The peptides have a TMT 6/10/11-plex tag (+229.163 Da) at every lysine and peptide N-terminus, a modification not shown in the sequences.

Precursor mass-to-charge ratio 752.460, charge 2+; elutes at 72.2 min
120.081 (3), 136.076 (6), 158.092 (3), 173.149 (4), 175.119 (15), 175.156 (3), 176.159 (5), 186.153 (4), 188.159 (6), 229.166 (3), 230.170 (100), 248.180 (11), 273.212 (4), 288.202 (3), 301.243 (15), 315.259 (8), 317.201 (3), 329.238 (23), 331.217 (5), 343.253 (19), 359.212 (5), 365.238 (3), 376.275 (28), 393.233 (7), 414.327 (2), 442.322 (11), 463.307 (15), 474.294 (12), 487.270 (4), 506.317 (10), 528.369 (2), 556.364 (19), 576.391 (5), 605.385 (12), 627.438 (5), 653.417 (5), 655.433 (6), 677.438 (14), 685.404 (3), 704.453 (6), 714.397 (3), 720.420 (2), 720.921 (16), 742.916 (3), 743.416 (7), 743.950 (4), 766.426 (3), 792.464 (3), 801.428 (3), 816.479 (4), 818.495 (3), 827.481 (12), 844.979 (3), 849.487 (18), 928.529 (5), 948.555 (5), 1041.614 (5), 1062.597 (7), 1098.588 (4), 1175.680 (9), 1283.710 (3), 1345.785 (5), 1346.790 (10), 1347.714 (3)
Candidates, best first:
1) VLNVGDTISK: confident
Modified residues: only the fixed ones
Molecular formula: C61[13C]8H120N14[15N]2O20
Calculated mass: 1502.9074 Da
Cleavages seen: 9 of 9
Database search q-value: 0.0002
Protein: Protein penguin (peng, O61345)
Residues: 165-174
Order not fixed by the main ion series: none
Assigned peaks: 230.170 -> whole tag; 376.275 -> y1; 329.238 -> b1; 556.364 -> b3; 849.487 -> y6; 301.243 -> a1; 463.307 -> y2; 677.438 -> y4; 827.481 -> b6; 442.322 -> b2; 1175.680 -> y9; 1062.597 -> y8; 655.433 -> b4; 928.529 -> b7; 627.438 -> a4; 576.391 -> y3; 948.555 -> y7; 1041.614 -> b8; 743.950 -> parent-NH3++; 792.464 -> y5; 528.369 -> a3; 414.327 -> a2

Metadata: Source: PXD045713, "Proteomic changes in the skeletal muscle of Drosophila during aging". Species sampled: Drosophila melanogaster. Conditions of this sample: run type: fraction series; strain: w1118; material: thorax (skeletal muscle), male; mixed conditions: age 1 week and 8 weeks; fraction: 1. Protein cleavage by trypsin. Fragmentation: HCD; instrument: Orbitrap Fusion.